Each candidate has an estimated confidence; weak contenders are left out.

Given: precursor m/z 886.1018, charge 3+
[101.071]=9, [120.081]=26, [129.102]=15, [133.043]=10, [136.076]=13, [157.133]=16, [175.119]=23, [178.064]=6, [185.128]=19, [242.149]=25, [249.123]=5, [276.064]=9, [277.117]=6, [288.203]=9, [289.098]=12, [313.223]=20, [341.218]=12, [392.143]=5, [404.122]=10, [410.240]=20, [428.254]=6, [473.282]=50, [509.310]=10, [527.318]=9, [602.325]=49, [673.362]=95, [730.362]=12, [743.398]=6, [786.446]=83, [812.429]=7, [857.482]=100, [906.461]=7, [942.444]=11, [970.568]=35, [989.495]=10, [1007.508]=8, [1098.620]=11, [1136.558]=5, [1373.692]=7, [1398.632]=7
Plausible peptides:
- ALGVSVTDYTFEDC[+57.0215]QLALAEGQLR [99%]
Chemical formula: C115H182N30O40S
Theoretical neutral mass: 2655.2850 Da
Backbone bonds with an ion: 19 of 23
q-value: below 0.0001
Order not shown by the fragments: A1-L2, T7-D8, F11-E12, G21-Q22
Interpreted peaks:
101.071: Q immonium
120.081: F immonium
133.043: C(cam) immonium
136.076: Y immonium
157.133: a2
175.119: y1
185.128: b2
242.149: b3
249.123: internal-TF
276.064: internal-DC[+57.0215]
277.117: internal-FE
288.203: y2
289.098: internal-C[+57.0215]Q
313.223: a4
341.218: b4
392.143: internal-FED
404.122: internal-DC[+57.0215]Q
410.240: b5-H2O
428.254: b5
473.282: y4
509.310: b6-H2O
527.318: b6
602.325: y5
673.362: y6
743.398: b8
786.446: y7
857.482: y8
906.461: b9
970.568: y9
989.495: b10-H2O
1007.508: b10
1098.620: y10
1136.558: b11-H2O
1373.692: y12
1398.632: b13

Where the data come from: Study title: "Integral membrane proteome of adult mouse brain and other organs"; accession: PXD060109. The sample material stems from Mus musculus. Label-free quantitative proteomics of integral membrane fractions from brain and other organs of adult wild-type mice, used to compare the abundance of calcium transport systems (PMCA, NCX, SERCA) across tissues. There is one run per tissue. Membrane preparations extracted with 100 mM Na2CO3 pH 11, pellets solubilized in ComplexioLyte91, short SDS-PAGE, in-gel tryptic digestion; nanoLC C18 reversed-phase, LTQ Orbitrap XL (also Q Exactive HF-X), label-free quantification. Sample conditions: genotype: wild type; material: lung; extract: integral membrane fraction (carbonate-extracted); time: adult. The digesting enzyme was trypsin.